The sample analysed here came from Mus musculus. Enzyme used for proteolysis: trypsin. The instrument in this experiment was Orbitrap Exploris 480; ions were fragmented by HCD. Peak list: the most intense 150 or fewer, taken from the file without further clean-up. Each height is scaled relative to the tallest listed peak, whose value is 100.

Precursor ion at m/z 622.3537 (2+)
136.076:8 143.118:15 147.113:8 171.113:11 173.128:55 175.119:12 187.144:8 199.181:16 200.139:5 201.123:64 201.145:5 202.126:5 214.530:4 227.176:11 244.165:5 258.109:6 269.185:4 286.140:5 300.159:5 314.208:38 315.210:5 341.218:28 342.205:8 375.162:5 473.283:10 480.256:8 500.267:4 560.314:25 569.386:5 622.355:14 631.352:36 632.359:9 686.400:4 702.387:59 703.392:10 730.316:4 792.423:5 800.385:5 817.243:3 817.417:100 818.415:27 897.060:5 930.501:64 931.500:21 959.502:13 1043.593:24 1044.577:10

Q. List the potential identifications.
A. SLLLDAASGQLR (99%)

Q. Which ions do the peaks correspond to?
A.
m/z 173.128: a2
m/z 175.119: y1
m/z 199.181: int LL-CO
m/z 201.123: b2
m/z 202.126: b2 13C
m/z 227.176: int LL
m/z 258.109: int DAA
m/z 314.208: b3
m/z 315.210: b3 13C
m/z 473.283: y4
m/z 560.314: y5
m/z 622.355: parent^2+
m/z 631.352: y6
m/z 632.359: y6 13C
m/z 702.387: y7
m/z 703.392: y7 13C
m/z 800.385: y8-NH3
m/z 817.417: y8
m/z 818.415: y8 13C
m/z 930.501: y9
m/z 931.500: y9 13C
m/z 1043.593: y10